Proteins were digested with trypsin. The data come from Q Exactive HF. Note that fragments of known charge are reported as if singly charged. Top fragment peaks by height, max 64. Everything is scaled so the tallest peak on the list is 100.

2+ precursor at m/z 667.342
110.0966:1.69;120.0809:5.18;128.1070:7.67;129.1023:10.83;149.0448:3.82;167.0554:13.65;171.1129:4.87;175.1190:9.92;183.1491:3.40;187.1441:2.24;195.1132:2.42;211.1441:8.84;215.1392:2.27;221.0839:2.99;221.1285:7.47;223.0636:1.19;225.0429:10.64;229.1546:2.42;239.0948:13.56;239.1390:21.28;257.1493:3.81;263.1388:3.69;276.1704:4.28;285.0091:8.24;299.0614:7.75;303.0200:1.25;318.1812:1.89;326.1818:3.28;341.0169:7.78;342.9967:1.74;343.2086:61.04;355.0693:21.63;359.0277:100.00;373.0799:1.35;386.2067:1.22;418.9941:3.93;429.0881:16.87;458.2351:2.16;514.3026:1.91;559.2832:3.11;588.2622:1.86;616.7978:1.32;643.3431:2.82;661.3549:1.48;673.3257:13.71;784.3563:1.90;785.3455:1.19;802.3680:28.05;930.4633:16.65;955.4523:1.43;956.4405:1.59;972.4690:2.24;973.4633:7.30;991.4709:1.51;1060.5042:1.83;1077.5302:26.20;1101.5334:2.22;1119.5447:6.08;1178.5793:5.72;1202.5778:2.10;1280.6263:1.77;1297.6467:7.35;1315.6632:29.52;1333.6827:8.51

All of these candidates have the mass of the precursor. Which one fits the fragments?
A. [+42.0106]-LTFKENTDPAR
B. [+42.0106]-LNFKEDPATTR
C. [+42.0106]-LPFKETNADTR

A

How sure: highly likely
Peak labels:
| m/z | ion |
|---|---|
| 343.2086 | y3 |
| 802.3680 | y7 |
| 1077.5302 | y9 |
| 239.1390 | b2-18 |
| 930.4633 | y8 |
| 673.3257 | y6 |
| 175.1190 | y1 |
| 128.1070 | a1 |
| 973.4633 | b8-18 |
| 1178.5793 | y10 |
| 120.0809 | imm F |
| 276.1704 | FK internal |
| 257.1493 | b2 |
| 326.1818 | y3-17 |
| 559.2832 | y5 |
| 643.3431 | b5-18 |
| 229.1546 | a2 |
| 458.2351 | y4 |
| 514.3026 | b4-18 |
| 784.3563 | y7-18 |
| 1060.5042 | y9-17 |
| 991.4709 | b8 |
| 661.3549 | b5 |
| 386.2067 | b3-18 |
| 785.3455 | y7-17 |